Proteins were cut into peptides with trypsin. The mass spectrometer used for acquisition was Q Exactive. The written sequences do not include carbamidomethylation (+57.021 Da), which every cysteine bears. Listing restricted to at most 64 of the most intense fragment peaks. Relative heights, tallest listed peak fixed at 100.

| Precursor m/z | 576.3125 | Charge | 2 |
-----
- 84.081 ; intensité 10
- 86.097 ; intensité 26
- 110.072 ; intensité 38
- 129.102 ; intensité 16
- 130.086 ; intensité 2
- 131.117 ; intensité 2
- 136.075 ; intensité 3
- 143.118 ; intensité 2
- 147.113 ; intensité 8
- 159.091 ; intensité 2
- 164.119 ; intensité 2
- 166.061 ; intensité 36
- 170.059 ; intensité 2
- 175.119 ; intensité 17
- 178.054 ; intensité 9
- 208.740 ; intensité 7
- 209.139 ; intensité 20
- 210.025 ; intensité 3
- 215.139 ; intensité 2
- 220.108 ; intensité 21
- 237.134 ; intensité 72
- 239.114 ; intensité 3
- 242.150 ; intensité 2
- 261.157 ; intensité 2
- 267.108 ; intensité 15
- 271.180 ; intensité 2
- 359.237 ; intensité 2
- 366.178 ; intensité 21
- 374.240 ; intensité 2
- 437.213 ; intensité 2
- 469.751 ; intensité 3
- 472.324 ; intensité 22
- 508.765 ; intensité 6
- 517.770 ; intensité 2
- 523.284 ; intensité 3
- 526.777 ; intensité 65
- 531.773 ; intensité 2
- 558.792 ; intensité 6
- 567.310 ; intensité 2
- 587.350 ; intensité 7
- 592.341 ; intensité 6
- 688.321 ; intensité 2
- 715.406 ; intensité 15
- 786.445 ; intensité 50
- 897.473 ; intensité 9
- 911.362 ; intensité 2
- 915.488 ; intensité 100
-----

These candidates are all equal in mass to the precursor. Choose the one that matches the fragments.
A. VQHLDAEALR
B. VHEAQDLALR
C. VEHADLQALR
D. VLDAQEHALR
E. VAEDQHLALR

B.

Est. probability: 0.99
Ion assignments: 86.097 is immonium L/I; 110.072 is immonium H; 175.119 is y1+; 209.139 is a2+; 237.134 is b2+; 239.114 is HE-CO internal; 267.108 is HE internal; 359.237 is y3+; 366.178 is b3+; 437.213 is b4+; 472.324 is y4+; 517.770 is y9-H2O++; 526.777 is y9++; 567.310 is parent-H2O++; 587.350 is y5+; 715.406 is y6+; 786.445 is y7+; 897.473 is y8-H2O+; 915.488 is y8+